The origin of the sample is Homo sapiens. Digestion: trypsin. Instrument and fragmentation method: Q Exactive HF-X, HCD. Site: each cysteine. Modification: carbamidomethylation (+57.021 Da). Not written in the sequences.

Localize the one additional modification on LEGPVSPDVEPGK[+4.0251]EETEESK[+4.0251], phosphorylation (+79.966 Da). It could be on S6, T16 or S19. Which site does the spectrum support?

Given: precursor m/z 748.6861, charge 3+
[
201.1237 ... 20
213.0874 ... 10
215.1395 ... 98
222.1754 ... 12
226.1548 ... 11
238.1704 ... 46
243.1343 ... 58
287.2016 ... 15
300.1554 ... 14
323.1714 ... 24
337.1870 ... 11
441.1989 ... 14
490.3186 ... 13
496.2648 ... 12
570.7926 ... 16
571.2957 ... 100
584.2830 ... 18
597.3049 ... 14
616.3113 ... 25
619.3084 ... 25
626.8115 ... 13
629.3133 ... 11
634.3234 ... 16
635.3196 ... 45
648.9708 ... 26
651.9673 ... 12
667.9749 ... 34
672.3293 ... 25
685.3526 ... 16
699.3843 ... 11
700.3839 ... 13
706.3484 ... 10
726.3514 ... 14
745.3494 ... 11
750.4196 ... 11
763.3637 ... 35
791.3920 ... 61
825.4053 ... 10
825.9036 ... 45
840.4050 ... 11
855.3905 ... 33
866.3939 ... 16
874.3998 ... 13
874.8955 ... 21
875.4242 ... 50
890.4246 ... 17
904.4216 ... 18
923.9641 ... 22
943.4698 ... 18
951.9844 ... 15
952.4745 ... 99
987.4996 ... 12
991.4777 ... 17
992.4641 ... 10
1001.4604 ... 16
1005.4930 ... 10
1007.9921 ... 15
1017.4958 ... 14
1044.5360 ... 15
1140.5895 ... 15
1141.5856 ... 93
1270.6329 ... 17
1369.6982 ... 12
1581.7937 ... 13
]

The site turns out to be S6: LEGPVS[+79.9663]PDVEPGK[+4.0251]EETEESK[+4.0251]. Compatible with y10++ at 571.2957, y14++ at 791.3920 and y10 at 1141.5856: S6. Not compatible: T16. The site that agrees with y10++ at 571.2957, y14++ at 791.3920 and y10 at 1141.5856 is S6 and not S19.

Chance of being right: 0.99
What each peak is: {"213.0874": "int. PD", "215.1395": "a2", "238.1704": "y2", "243.1343": "b2", "287.2016": "int. PGK[+4.0251]", "300.1554": "b3", "441.1989": "int. PDVE", "571.2957": "y10++", "597.3049": "y5", "626.8115": "y11-H2O++", "648.9708": "y17+++", "667.9749": "y18+++", "685.3526": "y12++", "726.3514": "y6", "791.3920": "y14++", "825.9036": "b16-H3PO4++", "855.3905": "y7", "866.3939": "b16-NH3++", "874.8955": "b16++", "890.4246": "b17-H3PO4++", "923.9641": "y17-H3PO4++", "952.4745": "y18-H3PO4++", "987.4996": "y8", "992.4641": "y18-H2O++", "1001.4604": "y18++", "1005.4930": "b10-H3PO4", "1044.5360": "y9", "1141.5856": "y10", "1270.6329": "y11", "1369.6982": "y12", "1581.7937": "y14"}